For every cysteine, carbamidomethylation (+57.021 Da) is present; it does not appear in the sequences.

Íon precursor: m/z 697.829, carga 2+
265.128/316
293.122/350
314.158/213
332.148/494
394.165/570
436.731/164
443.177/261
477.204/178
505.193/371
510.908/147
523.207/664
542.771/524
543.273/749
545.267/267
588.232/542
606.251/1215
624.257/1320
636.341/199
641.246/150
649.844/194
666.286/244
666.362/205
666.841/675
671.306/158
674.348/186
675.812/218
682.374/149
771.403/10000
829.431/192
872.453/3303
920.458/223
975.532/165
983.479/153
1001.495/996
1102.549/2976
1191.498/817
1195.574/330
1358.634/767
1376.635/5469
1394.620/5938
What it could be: {"YETETPEAAVER": "highly likely, 90%"}
Modifications: none; Formula: C59H91N15O24; Intensity explained: 55%; Backbone bonds with an ion: 5 of 11; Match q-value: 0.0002; Observed mass: 1393.643 Da
Assigned peaks: {"y6": 674.348, "y7 +P": 771.403, "y8 +T": 872.453, "y8++": 436.731, "y9 +E": 1001.495, "y10 +T": 1102.549, "b3 +YET": 394.165, "b4 +E": 523.207, "b5 +T": 624.257, "y9-H2O": 983.479, "y10-H2O++": 542.771, "b4-H2O": 505.193, "b5-H2O": 606.251, "internal-TET": 332.148}

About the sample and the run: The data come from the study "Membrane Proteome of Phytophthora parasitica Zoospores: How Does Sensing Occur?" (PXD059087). The sample derives from Phytophthora nicotianae. Conditions of this sample: material: zoospore flagella membrane fraction; time: zoospore stage; medium: V8 liquid medium, then 2% water agar for 7 days, zoospores released in water; extract: membrane-enriched (Mem-PER), SDS-PAGE gel band in-gel tryptic digest. The peptides come from proteins digested with trypsin. The measurements were made on timsTOF Pro.